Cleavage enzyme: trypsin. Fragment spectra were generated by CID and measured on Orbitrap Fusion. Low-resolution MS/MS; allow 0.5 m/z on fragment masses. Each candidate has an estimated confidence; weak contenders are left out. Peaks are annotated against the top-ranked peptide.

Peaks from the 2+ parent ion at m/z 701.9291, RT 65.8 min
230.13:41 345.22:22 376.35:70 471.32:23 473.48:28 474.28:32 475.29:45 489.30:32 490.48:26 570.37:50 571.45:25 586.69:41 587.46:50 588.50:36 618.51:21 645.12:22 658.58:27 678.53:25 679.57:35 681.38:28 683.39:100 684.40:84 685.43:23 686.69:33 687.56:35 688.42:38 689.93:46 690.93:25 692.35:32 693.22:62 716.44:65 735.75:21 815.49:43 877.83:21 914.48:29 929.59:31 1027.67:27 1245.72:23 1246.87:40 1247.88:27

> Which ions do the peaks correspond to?
376.35 -> y1 +K[TMT6plex] | 489.30 -> y2 +L | 588.50 -> y3 +V | 687.56 -> y4 +V | 929.59 -> y6 +LE | 345.22 -> b1 +[TMT6plex]-D | 474.28 -> b2 +E | 587.46 -> b3 +L | 716.44 -> b4 +E | 815.49 -> b5 +V | 914.48 -> b6 +V | 1027.67 -> b7 +L | 471.32 -> y2-18 | 693.22 -> precursor-18^2+

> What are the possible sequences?
[TMT6plex]-DELEVVLK[TMT6plex] [near certain, 99%]

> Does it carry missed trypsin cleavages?
Zero.